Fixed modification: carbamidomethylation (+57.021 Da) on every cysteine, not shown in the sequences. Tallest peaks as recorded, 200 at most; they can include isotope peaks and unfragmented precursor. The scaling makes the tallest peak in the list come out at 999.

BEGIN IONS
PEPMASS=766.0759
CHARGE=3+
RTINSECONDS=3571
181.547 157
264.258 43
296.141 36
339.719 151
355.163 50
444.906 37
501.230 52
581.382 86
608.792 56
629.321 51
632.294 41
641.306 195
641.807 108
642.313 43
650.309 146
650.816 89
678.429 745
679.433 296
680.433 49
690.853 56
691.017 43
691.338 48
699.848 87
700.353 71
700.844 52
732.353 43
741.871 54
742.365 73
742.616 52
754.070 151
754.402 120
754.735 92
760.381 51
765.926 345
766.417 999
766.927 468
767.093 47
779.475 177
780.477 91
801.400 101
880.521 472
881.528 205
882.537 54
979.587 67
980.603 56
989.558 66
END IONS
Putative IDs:
1) EATAQKPTASSGSTVTTPPPLVR - 0.90
Elemental formula: C98H166N28O35
Matched intensity: 46%
Cleavages seen: 8 of 22
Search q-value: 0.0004
Source protein: Transcriptional repressor p66 alpha (Gatad2a, Q8CHY6)
Organism: Mus musculus
Order not shown by the fragments: E1-Q5, P7-S13, P19-R23
Explained peaks: 339.719 y6++, 355.163 b4-H2O, 501.230 b5, 581.382 y5, 608.792 b13++, 629.321 b6, 650.309 b14-H2O++, 650.816 b14-H2O++ M+1, 678.429 y6, 679.433 y6 M+1, 680.433 y6 M+2, 699.848 b15-H2O++, 700.353 b15-H2O++ M+1, 779.475 y7, 780.477 y7 M+1, 880.521 y8, 881.528 y8 M+1, 882.537 y8 M+2, 979.587 y9

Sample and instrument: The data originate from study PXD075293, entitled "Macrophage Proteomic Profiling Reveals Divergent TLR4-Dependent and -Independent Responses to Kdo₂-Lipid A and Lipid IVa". Sample source (organism): Mus musculus. Sample conditions: strain: immortalized bone-marrow-derived macrophages (iBMDM); material: cells; genotype: wild type; treatment: Pam3CSK4 priming then transfected Kdo2-lipid A (double stimulation); time: 6 h priming then 24 h transfection. The protease used was trypsin. The measurements used LTQ Orbitrap Elite as the mass spectrometer and HCD for fragmentation.